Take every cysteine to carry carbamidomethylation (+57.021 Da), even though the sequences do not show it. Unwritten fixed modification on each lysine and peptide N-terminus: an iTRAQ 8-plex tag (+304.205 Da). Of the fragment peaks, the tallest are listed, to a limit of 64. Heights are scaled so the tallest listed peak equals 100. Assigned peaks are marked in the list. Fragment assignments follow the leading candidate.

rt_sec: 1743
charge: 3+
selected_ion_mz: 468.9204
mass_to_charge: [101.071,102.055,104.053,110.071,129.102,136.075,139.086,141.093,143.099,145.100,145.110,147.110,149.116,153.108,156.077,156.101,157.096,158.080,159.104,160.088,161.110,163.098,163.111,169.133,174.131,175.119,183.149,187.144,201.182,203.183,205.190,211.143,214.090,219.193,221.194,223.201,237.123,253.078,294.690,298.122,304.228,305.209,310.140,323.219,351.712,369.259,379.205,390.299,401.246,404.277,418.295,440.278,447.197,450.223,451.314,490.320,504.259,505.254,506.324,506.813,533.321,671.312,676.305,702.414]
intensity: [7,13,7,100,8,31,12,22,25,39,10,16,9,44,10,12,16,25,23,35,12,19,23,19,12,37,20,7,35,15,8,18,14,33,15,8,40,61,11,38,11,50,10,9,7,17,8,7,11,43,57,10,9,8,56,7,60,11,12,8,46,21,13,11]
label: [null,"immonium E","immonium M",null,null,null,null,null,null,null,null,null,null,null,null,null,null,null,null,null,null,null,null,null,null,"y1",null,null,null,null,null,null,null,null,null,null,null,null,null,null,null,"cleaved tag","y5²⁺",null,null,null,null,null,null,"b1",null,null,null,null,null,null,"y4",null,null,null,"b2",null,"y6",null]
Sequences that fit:
1. VEPVGDPTMR, highly likely
Modifications: only the fixed ones; Molecular formula: C53[13C]7H101N16[15N]O19S; Precursor error: +0.6 ppm; Share of listed intensity explained: 20%; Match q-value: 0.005; Measured neutral mass: 1403.739 Da

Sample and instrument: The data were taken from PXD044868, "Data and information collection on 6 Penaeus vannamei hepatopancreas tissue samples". Taxonomy: Penaeus vannamei. The sample: material: hepatopancreas; treatment: white spot syndrome virus infection; time: 12 h post infection. Cleavage enzyme: trypsin. The spectra were recorded on Q Exactive HF.